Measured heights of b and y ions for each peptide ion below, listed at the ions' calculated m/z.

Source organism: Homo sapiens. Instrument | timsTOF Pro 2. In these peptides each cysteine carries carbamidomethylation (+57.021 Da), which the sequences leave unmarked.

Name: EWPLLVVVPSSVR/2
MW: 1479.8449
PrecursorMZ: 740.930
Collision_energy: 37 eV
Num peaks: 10
526.266 100 b4+
639.350 62 b5+
644.373 85 y6+
738.419 68 b6+
743.441 95 y7+
837.487 60 b7+
842.509 73 y8+
955.594 38 y9+
1068.678 48 y10+
1165.730 64 y11+

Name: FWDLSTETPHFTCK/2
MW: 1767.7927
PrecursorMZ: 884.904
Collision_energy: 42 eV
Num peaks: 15
334.155 59 b2+
408.191 65 y3+
449.182 58 b3+
555.260 100 y4+
562.266 47 b4+
649.298 66 b5+
692.318 44 y5+
789.371 83 y6+
879.388 51 b7+
890.419 48 y7+
1019.461 45 y8+
1120.509 42 y9+
1214.548 74 b10+
1320.625 50 y11+
1435.652 14 y12+

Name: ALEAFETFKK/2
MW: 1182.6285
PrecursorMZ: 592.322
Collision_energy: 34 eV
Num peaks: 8
314.171 67 b3+
422.276 100 y3+
523.324 83 y4+
652.366 66 y5+
799.435 68 y6+
870.472 83 y7+
999.515 52 y8+
1112.599 31 y9+

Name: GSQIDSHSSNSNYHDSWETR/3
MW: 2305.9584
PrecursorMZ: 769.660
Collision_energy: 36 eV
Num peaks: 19
273.119 100 b3+
276.167 55 y2+
465.707 66 y7++
501.230 29 b5+
547.239 58 y8++
588.262 51 b6+
678.321 72 y5+
704.797 48 y11++
725.321 41 b7+
791.829 65 y13++
793.348 23 y6+
812.353 33 b8+
903.875 53 y15++
930.406 46 y7+
1016.407 45 b18++
1017.930 46 y17++
1081.960 40 y18++
1093.470 41 y8+
1207.513 50 y9+

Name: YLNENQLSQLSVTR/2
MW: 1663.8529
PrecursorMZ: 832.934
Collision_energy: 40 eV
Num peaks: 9
276.167 72 y2+
375.235 80 y3+
703.410 95 y6+
762.342 66 b6+
790.442 100 y7+
875.426 64 b7+
903.526 28 y8+
962.458 35 b8+
1145.627 36 y10+

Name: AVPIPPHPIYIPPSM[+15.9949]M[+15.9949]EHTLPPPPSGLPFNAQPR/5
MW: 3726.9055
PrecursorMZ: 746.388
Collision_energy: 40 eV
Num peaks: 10
400.230 69 y3+
415.219 98 y7++
471.267 38 y4+
585.310 82 y5+
732.379 62 y6+
829.432 100 y7+
942.516 39 y8+
999.537 58 y9+
1086.569 44 y10+
1183.622 44 y11+

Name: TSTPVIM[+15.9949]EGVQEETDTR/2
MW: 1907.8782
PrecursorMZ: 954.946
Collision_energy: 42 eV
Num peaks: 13
391.194 53 y3+
486.256 77 b5+
492.241 64 y4+
599.340 100 b6+
621.284 62 y5+
746.375 79 b7+
750.326 56 y6+
875.418 57 b8+
878.385 43 y7+
1034.475 58 y9+
1159.566 33 b11+
1163.517 89 y10+
1417.651 67 b13+

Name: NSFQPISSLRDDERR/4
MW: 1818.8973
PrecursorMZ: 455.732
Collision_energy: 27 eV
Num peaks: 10
345.662 77 y5++
349.151 58 b3+
460.263 68 y3+
565.801 55 b10++
567.286 100 y9++
574.262 26 b5+
575.290 44 y4+
623.829 97 y10++
672.355 65 y11++
745.350 44 b13++

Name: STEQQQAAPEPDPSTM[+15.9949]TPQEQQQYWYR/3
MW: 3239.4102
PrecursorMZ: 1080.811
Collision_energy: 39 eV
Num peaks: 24
446.188 51 b4+
524.262 48 y3+
574.247 91 b5+
687.325 20 y4+
702.305 45 b6+
713.331 45 y10++
773.342 82 b7+
815.383 71 y5+
837.372 62 y12++
844.380 97 b8+
887.896 51 y13++
941.432 22 b9+
943.442 34 y6+
979.939 30 y15++
1070.475 39 b10+
1071.501 28 y7+
1085.979 100 y17++
1199.026 58 y19++
1200.543 60 y8+
1234.545 5 y20++
1282.555 75 b12+
1334.093 76 y22++
1425.655 37 y10+
1462.151 65 y24++